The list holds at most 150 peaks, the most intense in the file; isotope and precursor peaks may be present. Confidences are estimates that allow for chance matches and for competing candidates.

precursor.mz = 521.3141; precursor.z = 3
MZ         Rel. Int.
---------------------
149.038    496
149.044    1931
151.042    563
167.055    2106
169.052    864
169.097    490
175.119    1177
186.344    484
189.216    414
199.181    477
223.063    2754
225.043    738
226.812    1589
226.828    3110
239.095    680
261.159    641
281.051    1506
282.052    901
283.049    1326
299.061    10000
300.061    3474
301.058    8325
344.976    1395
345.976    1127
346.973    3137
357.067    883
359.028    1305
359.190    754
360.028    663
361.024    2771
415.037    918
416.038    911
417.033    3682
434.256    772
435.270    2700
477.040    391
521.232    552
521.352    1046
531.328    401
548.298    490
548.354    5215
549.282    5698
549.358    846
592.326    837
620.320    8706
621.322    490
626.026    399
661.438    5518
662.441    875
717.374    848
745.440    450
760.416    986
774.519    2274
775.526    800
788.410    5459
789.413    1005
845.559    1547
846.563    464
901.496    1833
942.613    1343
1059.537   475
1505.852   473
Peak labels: y1 +R (175.119), y3 +FL (435.270), y4 +L (548.354), y5 +L (661.438), y6 +L (774.519), y7 +A (845.559), y8 +P (942.613), b1 +[TMTpro]-E (434.256), b2 +D (549.282), b3 +A (620.320), b4 +P (717.374), b5 +A (788.410), b6 +L (901.496), y4-NH3 (531.328), a3 (592.326), a5 (760.416), int(AP) (169.097), int(LF) (261.159), y4 13C (549.358), b3 13C (621.322), y5 13C (662.441), y6 13C (775.526), b5 13C (789.413), y7 13C (846.563)
First choice: [TMTpro]-EDAPALLLFLR
Probability: 99%
Elemental formula: C67[13C]7H121N15[15N]2O19 | Monoisotopic mass: 1560.9200 Da | Share of listed intensity explained: 44% | Bond coverage: 9 of 10 | Protein match: NADH-quinone oxidoreductase subunit C/D (nuoC, Q6MIR5) | Residues: 36-46 | Residues the ladder does not order: F9-L10

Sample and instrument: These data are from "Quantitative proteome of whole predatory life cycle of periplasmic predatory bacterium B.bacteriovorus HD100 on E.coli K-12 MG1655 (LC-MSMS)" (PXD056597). organism=Bdellovibrio bacteriovorus HD100. Proteolytic enzyme: trypsin. For these measurements the instrument was Orbitrap Fusion Lumos.